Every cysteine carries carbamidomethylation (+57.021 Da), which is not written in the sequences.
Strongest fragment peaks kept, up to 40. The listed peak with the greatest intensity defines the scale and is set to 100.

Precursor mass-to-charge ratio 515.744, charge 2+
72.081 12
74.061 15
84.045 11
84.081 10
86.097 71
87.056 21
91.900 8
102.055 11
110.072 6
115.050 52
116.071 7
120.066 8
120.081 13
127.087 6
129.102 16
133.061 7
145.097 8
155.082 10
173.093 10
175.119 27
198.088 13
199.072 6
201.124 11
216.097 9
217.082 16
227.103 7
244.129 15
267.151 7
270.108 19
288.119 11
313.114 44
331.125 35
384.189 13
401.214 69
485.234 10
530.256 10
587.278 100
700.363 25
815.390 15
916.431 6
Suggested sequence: [Carbamyl]-ATDLGEPER (99%)
Chemical formula: C41H67N13O18 | Calculated mass: 1029.4727 Da | Explained intensity: 75% | Bonds covered: 7 of 8 | Protein: TSC22 domain family protein 1 (TSC22D1, Q15714) | Species: Homo sapiens | Neutral mass: 1029.473 Da
Explained peaks: immonium T 74.061, immonium E-H2O 84.045, immonium L/I 86.097, a1 87.056, immonium E 102.055, b1 115.050, y1 175.119, b2-H2O 198.088, int. TD-H2O 199.072, b2 216.097, int. TD 217.082, int. EP 227.103, b3-H2O 313.114, b3 331.125, y3-NH3 384.189, y3 401.214, y4 530.256, y5 587.278, y6 700.363, y7 815.390, y8 916.431

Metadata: In terms of species, the sample is from Homo sapiens. The enzyme used for digestion was trypsin. Fragmentation: HCD.